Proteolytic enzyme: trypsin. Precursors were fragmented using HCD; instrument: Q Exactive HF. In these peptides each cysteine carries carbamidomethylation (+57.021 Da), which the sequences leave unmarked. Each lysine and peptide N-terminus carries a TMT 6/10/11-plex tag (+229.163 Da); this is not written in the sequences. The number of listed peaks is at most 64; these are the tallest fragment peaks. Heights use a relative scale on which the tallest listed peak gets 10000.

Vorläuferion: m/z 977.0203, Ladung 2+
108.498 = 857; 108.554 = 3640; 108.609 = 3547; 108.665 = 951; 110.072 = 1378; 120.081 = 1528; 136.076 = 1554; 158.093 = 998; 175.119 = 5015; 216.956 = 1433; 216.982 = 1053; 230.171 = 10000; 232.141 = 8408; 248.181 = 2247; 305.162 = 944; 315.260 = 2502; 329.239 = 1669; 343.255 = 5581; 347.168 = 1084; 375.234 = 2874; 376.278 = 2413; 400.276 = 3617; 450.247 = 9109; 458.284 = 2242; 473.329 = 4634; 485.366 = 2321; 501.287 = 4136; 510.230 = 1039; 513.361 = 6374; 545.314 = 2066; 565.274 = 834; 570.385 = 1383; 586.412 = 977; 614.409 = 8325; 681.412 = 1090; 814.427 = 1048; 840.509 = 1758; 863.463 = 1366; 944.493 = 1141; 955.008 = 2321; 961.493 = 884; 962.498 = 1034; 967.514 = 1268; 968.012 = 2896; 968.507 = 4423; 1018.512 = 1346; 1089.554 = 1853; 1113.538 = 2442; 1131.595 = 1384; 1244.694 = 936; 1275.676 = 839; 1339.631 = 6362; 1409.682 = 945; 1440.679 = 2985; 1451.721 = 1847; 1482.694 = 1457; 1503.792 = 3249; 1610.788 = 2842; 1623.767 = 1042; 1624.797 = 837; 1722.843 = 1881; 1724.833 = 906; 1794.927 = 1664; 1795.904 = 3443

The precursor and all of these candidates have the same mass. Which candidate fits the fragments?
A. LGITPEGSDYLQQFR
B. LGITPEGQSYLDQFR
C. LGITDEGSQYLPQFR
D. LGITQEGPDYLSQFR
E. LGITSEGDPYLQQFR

It's B: LGITPEGQSYLDQFR. b and y ions matched to peaks: 12 for A, 14 for B, 10 for C, 10 for D and 10 for E.

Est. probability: 0.99
Labelled peaks:
* 120.081 = immonium F
* 136.076 = immonium Y
* 158.093 = y1-NH3
* 175.119 = y1
* 230.171 = tag ion
* 305.162 = y2-NH3
* 315.260 = a1
* 343.255 = b1
* 400.276 = b2
* 450.247 = y3
* 485.366 = a3
* 513.361 = b3
* 565.274 = y4
* 586.412 = a4
* 614.409 = b4
* 840.509 = b6
* 968.012 = parent-H2O(2+)
* 968.507 = parent-NH3(2+)
* 1113.538 = y9
* 1275.676 = b10
* 1339.631 = y11
* 1440.679 = y12
* 1503.792 = b12
* 1610.788 = y14